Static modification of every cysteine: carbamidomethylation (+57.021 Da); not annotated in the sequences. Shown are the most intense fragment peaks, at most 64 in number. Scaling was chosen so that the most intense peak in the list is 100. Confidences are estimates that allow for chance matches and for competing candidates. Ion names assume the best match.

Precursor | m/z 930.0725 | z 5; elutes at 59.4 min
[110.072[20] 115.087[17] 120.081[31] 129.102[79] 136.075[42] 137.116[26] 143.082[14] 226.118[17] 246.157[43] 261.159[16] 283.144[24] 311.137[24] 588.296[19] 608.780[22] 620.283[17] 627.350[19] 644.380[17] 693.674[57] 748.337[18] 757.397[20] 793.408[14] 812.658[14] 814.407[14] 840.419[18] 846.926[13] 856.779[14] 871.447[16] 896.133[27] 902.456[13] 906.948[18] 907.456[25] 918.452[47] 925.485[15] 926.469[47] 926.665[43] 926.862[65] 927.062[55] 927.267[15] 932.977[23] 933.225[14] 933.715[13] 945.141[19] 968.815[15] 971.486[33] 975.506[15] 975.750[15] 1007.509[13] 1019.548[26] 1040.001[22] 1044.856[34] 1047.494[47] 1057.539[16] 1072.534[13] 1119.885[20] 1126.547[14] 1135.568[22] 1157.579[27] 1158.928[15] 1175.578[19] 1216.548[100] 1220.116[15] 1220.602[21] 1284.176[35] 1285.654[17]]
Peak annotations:
m/z 246.157: y2 +AR
m/z 620.283: y5 +NME
m/z 748.337: y6 +Q
m/z 918.452: y8 +GL
m/z 1047.494: y9 +E
m/z 1175.578: y10 +K
m/z 588.296: y10++
m/z 757.397: y13++ +PQL
m/z 814.407: y14++ +N
m/z 871.447: y15++ +N
m/z 906.948: y16++ +A
m/z 971.486: y17++ +E
m/z 1040.001: y18++ +H
m/z 693.674: y18+++
m/z 1220.602: y31+++
m/z 143.082: b2 +AA
m/z 1220.116: b21++
m/z 1284.176: b22++ +K
m/z 945.141: b24+++ +HE
m/z 968.815: b25+++ +A
m/z 1044.856: b27+++ +NN
m/z 1119.885: b29+++ +PQ
m/z 1157.579: b30+++ +L
m/z 1126.547: b19-NH3++
m/z 115.087: a2
m/z 926.469: prec-NH3^5
m/z 226.118: internal PQ
m/z 261.159: internal FL
m/z 110.072: imm H
m/z 120.081: imm F
m/z 136.075: imm Y
m/z 907.456: y16++ 13C
m/z 926.665: prec-NH3^5 13C
m/z 926.862: prec-NH3^5 13C2
m/z 927.062: prec-NH3^5 13C3
Best match: AAALEFLNRFEEAKRTYEEGLKHEANNPQLKEGLQNMEAR selected as M+1 - 80%; AAALEFLN[Deamidated]RFEEAKRTYEEGLKHEANNPQLKEGLQNMEAR - 10%
The extra dalton could be deamidation or an isotope peak.
Source protein: Stress-induced-phosphoprotein 1 (STIP1, P31948)
Residues: 79-118

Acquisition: The sample under study is from Homo sapiens. Sample conditions: strain: MCF-7; material: cell lysate; method: SILAC, Q Exactive; silac pair: MCF-7 vs MCF-7 control. The protease here was trypsin. Fragmentation: HCD.